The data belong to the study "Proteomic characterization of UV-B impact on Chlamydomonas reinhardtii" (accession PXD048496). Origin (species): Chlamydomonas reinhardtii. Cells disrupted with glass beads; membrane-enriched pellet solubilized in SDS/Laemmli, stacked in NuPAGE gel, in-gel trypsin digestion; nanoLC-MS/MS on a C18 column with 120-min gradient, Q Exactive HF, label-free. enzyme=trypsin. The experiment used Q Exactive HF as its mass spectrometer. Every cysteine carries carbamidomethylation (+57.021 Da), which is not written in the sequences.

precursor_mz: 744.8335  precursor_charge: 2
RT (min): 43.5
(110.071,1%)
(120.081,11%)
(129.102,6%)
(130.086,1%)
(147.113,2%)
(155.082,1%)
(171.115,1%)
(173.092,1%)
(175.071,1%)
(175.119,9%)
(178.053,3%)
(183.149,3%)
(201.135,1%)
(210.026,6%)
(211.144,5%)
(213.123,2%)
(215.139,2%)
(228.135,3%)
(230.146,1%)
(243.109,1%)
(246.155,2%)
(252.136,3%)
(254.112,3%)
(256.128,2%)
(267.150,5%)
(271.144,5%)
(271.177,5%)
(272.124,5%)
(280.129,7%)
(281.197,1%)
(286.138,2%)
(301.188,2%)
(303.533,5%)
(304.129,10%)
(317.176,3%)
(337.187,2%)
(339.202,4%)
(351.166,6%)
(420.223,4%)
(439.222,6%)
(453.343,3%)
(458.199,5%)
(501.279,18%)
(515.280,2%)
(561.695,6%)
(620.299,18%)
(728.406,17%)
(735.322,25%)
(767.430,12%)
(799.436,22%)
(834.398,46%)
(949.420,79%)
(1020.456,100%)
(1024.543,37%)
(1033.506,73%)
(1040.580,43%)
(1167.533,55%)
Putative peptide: SSFFADVDAEASSR [99%]
Chemical formula: C63H93N17O25 | Calculated monoisotopic mass: 1487.6529 Da | Matched intensity: 52% | Bond coverage: 9 of 13 | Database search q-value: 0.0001 | Source protein: Protein TIC 40, chloroplastic (CHLRE_12g508000v5, A0A2K3D2S0) | Protein positions: 232-245 | Species: Chlamydomonas reinhardtii | Observed mass: 1487.652 Da
Matched peaks: [(120.081, "imm(F)"), (175.071, "b2"), (175.119, "y1"), (254.112, "internal-AEA-18"), (272.124, "internal-AEA"), (286.138, "internal-ADV"), (304.129, "b3-18"), (420.223, "y4"), (620.299, "y6"), (735.322, "y7"), (834.398, "y8"), (949.420, "y9"), (1020.456, "y10"), (1167.533, "y11")]